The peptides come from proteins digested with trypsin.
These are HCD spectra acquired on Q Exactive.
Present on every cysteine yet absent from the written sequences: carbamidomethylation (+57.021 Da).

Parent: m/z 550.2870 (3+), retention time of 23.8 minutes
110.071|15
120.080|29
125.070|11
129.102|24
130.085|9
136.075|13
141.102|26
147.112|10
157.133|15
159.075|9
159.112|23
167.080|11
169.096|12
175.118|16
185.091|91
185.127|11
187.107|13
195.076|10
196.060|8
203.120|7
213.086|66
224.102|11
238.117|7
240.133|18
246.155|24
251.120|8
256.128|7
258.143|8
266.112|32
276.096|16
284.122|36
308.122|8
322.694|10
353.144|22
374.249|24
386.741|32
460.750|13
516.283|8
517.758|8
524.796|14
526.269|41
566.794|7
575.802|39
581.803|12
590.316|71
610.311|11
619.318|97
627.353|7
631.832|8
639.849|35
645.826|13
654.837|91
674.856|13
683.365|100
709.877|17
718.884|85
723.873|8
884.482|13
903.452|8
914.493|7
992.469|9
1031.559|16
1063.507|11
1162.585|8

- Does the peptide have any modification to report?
  No, none.

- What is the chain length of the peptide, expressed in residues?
  The peptide has 14 residues.

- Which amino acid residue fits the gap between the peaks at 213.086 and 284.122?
  Gap 71.036: alanine (A), residue mass 71.037.

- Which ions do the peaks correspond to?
  147.11  y1 +K
374.25  y3 +AR
386.74  y6^2+ +LRE
524.80  y8^2+ +FE
590.32  y9^2+ +M
639.85  y10^2+ +V
683.37  y11^2+ +S
718.88  y12^2+ +A
213.09  b2 +DP
284.12  b3 +A
129.10  y1-H2O
130.09  y1-NH3
884.48  y7-NH3
1031.56  y8-NH3
516.28  y8-NH3^2+
581.80  y9-NH3^2+
674.86  y11-NH3^2+
709.88  y12-H2O^2+
195.08  b2-H2O
266.11  b3-H2O
353.14  b4-H2O
185.09  a2
256.13  a3
141.10  internal PA-CO
159.08  internal AS
159.11  internal SV-CO
169.10  internal PA
187.11  internal SV
240.13  internal ASV-H2O
258.14  internal ASV
120.08  imm F

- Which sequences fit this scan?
  DPASVMFELREARK (99%)

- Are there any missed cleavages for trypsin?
  2 found, after R10 and R13.

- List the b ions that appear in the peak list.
  b2 and b3.

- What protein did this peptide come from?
  Multifunctional fusion protein (rbcS, A0T0E2), residues 60 to 73.

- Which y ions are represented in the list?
  y1, y3, y6, y8, y9, y10, y11 and y12.